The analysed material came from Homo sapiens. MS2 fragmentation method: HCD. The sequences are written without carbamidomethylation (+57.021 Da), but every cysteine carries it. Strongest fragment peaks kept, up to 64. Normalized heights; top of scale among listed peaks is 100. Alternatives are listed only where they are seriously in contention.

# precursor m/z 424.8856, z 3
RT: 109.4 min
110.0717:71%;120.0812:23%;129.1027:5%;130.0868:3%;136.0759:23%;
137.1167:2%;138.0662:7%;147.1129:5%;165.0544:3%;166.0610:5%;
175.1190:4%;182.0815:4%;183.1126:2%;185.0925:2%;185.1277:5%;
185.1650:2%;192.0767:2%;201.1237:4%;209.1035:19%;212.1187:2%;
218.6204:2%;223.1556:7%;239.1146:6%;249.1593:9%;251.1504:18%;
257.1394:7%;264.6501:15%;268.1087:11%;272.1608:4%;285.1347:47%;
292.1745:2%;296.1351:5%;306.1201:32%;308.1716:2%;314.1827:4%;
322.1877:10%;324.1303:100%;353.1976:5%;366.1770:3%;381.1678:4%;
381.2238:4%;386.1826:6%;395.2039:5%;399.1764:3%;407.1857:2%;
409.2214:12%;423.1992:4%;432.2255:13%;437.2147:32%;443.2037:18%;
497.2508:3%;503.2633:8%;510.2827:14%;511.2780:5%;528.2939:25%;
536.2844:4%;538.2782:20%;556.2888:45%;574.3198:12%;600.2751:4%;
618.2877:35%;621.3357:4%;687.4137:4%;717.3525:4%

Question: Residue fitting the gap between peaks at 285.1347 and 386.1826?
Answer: Between the peaks lies a gap of 101.0479, matching threonine (T), for which the residue mass is 101.0477.

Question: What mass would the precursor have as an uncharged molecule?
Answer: Neutral mass = 3 × (m/z − 1.00728) = 1271.635 Da.

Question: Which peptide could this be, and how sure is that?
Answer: FHTGLVDAHLY
Posterior probability: 99%

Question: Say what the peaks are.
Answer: Imm-H = 110.0717 | Imm-F = 120.0812 | Imm-Y = 136.0759 | y1 = 182.0815 | int AH = 209.1035 | int HL-CO = 223.1556 | int HT = 239.1146 | int HL = 251.1504 | a2 = 257.1394 | int TGL = 272.1608 | b2 = 285.1347 | int HTG = 296.1351 | int AHL = 322.1877 | int DAH = 324.1303 | b3 = 386.1826 | int HTGL = 409.2214 | int VDAH = 423.1992 | y3 = 432.2255 | int DAHL = 437.2147 | b4 = 443.2037 | y4 = 503.2633 | a5 = 528.2939 | b5-H2O = 538.2782 | b5 = 556.2888 | y5-H2O = 600.2751 | y5 = 618.2877 | y6 = 717.3525